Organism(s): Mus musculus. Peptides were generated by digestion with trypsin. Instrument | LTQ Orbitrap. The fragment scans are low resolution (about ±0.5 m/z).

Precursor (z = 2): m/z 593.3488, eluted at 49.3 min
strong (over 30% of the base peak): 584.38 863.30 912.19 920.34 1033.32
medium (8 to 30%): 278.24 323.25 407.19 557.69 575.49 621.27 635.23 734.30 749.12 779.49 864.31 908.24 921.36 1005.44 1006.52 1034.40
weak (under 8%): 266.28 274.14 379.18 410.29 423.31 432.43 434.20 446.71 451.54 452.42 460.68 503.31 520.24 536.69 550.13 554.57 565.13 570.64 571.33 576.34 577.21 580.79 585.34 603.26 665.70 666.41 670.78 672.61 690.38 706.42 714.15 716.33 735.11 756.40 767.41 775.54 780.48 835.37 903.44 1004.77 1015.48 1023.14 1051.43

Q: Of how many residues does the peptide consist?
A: The peptide has 10 residues.

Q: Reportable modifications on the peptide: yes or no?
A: Yes, the peptide bears a heavy SILAC label on R1 and a heavy SILAC label on K10.

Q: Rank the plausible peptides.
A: R[Label:13C(6)]DELTLEGIK[Label:13C(6)]
Probability correct: 0.99

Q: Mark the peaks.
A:
266.28: y2
278.24: b2
323.25: y3
379.18: a3
407.19: b3
434.20: y4-H2O
520.24: b4
584.38: precursor-H2O++
603.26: b5-H2O
621.27: b5
666.41: y6
716.33: b6-H2O
734.30: b6
735.11: b6 13C
779.49: y7
780.48: y7 13C
863.30: b7
864.31: b7 13C
903.44: b8-NH3
908.24: y8
920.34: b8
921.36: b8 13C
1005.44: y9-H2O or a9
1015.48: b9-H2O
1033.32: b9
1034.40: b9 13C